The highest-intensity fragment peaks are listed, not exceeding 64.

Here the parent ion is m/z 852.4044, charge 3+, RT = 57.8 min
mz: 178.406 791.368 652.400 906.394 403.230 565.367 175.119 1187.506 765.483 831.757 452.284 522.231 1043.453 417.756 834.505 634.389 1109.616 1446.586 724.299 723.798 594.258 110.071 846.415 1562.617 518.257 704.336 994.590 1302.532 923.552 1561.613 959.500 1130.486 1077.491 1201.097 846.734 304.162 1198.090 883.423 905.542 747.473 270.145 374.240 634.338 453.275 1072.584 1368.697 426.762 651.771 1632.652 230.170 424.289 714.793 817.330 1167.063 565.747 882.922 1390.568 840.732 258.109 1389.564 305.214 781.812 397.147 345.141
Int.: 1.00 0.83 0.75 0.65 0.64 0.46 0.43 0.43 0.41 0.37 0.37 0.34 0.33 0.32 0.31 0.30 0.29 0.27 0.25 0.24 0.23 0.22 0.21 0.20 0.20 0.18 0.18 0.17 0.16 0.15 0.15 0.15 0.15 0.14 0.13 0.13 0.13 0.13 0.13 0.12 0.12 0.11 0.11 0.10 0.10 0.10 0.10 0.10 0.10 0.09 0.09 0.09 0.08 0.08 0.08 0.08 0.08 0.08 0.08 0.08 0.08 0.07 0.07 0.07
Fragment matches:
| m/z | ion |
|---|---|
| 110.071 | H immonium |
| 175.119 | y1 |
| 258.109 | int(AAD) |
| 304.162 | y2 |
| 305.214 | tag ion |
| 345.141 | int(SAAD) |
| 397.147 | int(DGSH) |
| 403.230 | y3 |
| 424.289 | a1 |
| 452.284 | b1 |
| 518.257 | y4 |
| 522.231 | y8 2+ |
| 565.367 | b2 |
| 565.747 | y9 2+ |
| 594.258 | y10 2+ |
| 634.389 | b3-H2O |
| 651.771 | y11 2+ |
| 652.400 | b3 |
| 704.336 | y5 |
| 714.793 | y13-H2O 2+ |
| 723.798 | y13 2+ |
| 724.299 | y13 2+ iso1 |
| 747.473 | b4-H2O |
| 765.483 | b4 |
| 791.368 | y6 |
| 834.505 | b5-H2O |
| 846.734 | parent-NH3 3+ |
| 882.922 | b15 2+ |
| 883.423 | b15 2+ iso1 |
| 905.542 | b6-H2O |
| 906.394 | y7 |
| 923.552 | b6 |
| 994.590 | b7 |
| 1043.453 | y8 |
| 1109.616 | b8 |
| 1130.486 | y9 |
| 1187.506 | y10 |
| 1302.532 | y11 |
| 1368.697 | b11 |
| 1389.564 | y12 |
| 1390.568 | y12 iso1 |
| 1446.586 | y13 |
| 1561.613 | y14 |
| 1562.617 | y14 iso1 |
| 1632.652 | y15 |
Potential peptides:
* (tmtpro)-FLSLSAADGSDGSHDSWDVER (99%)
Modifications: a TMTpro tag on the N-terminus
Theoretical neutral mass: 2554.1897 Da
Precursor mass error: +0.7 ppm
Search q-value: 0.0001
Source protein: Lysine-specific demethylase 3A (KDM3A, Q9Y4C1)
Species: Homo sapiens
Measured neutral mass: 2554.191 Da

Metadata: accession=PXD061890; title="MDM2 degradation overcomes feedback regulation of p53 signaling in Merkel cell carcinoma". The specimen is from Homo sapiens. The digest was prepared with trypsin. Tandem mass spectra were obtained on Orbitrap Fusion Lumos by means of HCD fragmentation.